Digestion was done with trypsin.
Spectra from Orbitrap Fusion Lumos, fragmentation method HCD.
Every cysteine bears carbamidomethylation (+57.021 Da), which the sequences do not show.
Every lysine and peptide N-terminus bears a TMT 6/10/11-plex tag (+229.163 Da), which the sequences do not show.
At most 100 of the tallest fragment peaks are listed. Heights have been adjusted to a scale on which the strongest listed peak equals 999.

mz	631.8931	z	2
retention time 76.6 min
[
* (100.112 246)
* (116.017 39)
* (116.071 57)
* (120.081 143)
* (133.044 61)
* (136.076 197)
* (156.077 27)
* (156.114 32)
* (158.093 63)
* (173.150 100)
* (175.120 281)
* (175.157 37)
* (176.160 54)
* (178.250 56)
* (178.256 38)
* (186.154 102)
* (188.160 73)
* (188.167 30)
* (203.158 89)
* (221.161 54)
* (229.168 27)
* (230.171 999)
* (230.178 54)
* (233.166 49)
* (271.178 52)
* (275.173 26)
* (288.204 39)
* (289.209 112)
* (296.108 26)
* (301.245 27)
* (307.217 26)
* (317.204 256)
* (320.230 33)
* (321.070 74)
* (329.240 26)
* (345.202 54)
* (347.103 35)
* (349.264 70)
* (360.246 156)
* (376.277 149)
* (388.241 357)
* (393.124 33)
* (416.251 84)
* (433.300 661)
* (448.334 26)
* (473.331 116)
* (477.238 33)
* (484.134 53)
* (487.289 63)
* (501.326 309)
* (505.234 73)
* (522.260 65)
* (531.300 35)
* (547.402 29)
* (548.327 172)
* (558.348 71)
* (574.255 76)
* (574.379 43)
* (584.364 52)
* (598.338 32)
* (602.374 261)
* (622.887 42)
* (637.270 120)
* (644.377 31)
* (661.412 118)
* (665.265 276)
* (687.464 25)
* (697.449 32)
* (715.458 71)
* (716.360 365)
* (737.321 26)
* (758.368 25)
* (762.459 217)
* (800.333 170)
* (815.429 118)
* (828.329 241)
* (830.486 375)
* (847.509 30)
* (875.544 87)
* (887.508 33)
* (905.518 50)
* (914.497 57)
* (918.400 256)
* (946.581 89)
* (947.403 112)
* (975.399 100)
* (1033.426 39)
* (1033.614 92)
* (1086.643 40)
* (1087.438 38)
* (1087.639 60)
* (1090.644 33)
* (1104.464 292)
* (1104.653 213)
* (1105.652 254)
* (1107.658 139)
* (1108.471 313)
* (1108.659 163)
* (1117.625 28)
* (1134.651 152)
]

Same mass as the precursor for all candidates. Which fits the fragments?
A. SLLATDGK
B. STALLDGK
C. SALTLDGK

Chosen: C (SALTLDGK). Ion types: b and y; matched: 8 for A, 10 for B and 14 for C.

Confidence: 99%
Ion assignments:
- 230.171: cleaved tag
- 289.209: a1
- 317.204: b1
- 360.246: a2
- 376.277: y1
- 388.241: b2
- 433.300: y2
- 473.331: a3
- 501.326: b3
- 531.300: y3-17
- 548.327: y3
- 574.379: a4
- 584.364: b4-18
- 602.374: b4
- 622.887: p-18^2
- 661.412: y4
- 687.464: a5
- 697.449: b5-18
- 715.458: b5
- 762.459: y5
- 830.486: b6
- 875.544: y6
- 887.508: b7
- 946.581: y7